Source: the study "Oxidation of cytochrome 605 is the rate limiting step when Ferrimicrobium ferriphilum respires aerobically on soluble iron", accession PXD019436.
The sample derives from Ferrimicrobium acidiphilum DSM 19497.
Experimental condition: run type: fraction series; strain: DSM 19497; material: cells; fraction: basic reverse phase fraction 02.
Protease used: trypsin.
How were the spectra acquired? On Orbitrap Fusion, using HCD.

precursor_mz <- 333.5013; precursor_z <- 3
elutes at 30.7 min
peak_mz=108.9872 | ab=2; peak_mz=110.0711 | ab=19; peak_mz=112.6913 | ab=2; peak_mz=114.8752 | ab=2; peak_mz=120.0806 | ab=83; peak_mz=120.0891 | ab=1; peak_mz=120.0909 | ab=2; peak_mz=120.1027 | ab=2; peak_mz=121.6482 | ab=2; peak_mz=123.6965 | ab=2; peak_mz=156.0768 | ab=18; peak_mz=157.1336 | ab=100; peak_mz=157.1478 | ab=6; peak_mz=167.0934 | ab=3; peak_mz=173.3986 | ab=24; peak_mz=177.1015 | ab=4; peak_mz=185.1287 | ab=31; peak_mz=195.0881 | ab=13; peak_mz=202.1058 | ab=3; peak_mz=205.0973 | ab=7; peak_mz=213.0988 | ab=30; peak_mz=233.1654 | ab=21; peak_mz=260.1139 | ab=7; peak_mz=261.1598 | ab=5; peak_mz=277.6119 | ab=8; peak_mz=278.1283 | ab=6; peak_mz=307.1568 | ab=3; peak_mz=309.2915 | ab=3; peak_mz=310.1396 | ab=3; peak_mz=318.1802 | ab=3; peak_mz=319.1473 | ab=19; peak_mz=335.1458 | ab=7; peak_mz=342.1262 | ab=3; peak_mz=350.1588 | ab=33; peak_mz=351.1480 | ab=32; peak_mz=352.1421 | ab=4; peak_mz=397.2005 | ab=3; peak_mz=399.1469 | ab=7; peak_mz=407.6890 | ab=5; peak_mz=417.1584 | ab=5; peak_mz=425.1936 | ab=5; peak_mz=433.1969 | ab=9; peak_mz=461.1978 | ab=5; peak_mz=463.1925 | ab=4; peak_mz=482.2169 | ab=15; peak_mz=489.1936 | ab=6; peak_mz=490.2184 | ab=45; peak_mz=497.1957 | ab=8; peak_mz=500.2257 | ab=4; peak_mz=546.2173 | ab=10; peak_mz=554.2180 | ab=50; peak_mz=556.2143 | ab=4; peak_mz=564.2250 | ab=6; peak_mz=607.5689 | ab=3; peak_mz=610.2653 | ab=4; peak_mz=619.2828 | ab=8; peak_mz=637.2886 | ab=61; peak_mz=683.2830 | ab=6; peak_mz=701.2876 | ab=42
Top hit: IALFGM[Oxidation]HGH, 99%
Chemical formula: C45H67N13O11S
Explained intensity: 80%
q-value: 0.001
Neutral mass: 997.482 Da
Residues whose order the peaks leave open: I1-A2
Assigned peaks:
- 110.0711: immonium H
- 120.0806: immonium F
- 156.0768: y1+
- 157.1336: a2+
- 177.1015: int. FG-CO
- 185.1287: b2+
- 195.0881: y2-H2O+
- 205.0973: int. FG
- 213.0988: y2+
- 233.1654: int. LF-CO
- 261.1598: int. LF
- 277.6119: y5++
- 318.1802: int. LFG
- 319.1473: y6-CH4SO++
- 342.1262: int. GM[Oxidation]H
- 350.1588: y3+
- 351.1480: y6++
- 399.1469: int. GM[Oxidation]HG
- 407.6890: y7++
- 433.1969: y4-CH4SO+
- 489.1936: int. FGM[Oxidation]H
- 490.2184: y5-CH4SO+
- 497.1957: y4+
- 554.2180: y5+
- 637.2886: y6-CH4SO+
- 701.2876: y6+